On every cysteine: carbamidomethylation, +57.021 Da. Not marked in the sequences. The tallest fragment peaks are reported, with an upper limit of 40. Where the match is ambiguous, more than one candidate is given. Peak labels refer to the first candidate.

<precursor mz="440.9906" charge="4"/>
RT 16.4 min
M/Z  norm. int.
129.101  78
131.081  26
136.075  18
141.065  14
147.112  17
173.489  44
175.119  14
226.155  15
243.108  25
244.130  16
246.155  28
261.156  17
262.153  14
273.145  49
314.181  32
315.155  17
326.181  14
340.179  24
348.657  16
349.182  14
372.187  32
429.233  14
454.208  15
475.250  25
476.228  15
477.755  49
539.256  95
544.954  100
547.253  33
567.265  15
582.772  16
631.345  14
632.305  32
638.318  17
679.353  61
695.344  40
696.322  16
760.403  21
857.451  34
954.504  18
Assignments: 175.119 is y1 | 246.155 is y2 | 632.305 is y5 | 760.403 is y6 | 857.451 is y7 | 429.233 is y7^2 | 954.504 is y8 | 477.755 is y8^2 | 544.954 is y14^3 | 226.155 is b2 | 372.187 is y6-NH3^2 | 679.353 is int(PERPAQ)
Top hit: KPERPAQPPKEQEAR
Confidence in the match: 99%
Elemental formula: C75H125N25O24; Calculated mass: 1759.9329 Da; Intensity explained: 36%; Bonds covered: 8 of 14; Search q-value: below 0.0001; From protein: DNA-binding protein Rfx5 (Rfx5, Q9JL61); Precursor neutral mass: 1759.933 Da; Residues whose order the peaks leave open: E3-Q7, E11-E13

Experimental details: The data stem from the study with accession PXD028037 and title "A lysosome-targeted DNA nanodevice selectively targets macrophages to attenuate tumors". Species: Mus musculus. The enzyme used for digestion was trypsin. The instrument was Orbitrap Fusion Lumos, and the fragmentation method was HCD.